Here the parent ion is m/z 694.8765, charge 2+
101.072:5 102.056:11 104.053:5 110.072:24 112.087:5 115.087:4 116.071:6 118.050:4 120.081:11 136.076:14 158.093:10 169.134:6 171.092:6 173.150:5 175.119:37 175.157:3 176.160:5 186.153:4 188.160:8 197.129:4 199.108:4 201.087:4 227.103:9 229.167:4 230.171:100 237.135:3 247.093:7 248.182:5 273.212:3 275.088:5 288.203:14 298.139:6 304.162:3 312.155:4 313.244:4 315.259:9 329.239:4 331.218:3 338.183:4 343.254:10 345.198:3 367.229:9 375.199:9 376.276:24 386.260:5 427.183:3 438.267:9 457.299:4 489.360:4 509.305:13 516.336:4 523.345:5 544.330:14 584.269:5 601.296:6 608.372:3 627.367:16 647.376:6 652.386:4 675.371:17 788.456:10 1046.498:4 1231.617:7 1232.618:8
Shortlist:
1. (tmt)-LNSMLPEAER: confident
Mods: a TMT 6/10/11-plex tag on the N-terminus | Elemental formula: C56[13C]4H102N15[15N]O19S | Calculated mass: 1387.7332 Da | Intensity explained: 48% | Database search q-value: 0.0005 | Source protein: BLOC-1-related complex subunit 5 (Borcs5, Q9D920) | Residues whose order the peaks leave open: P6-E7
Peak annotations: y1 +R 175.119, y2 +E 304.162, y3 +A 375.199, y5 +PE 601.296, y9 1046.498, b1 +(tmt)-L 343.254, b2 +N 457.299, b3 +S 544.330, b4 +M 675.371, b5 +L 788.456, y1-NH3 158.093, y5-NH3 584.269, a1 315.259, a3 516.336, a4 647.376, internal PEA 298.139, internal PEAE 427.183, E immonium 102.056, M immonium 104.053, R-NH3 immonium 112.087, cleaved tag 230.171

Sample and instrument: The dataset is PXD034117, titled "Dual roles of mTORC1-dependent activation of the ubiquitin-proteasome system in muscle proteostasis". Organism(s): Mus musculus. Experimental condition: material: skeletal muscle. The proteins had been digested by trypsin. The experiment used Q Exactive HF as its mass spectrometer.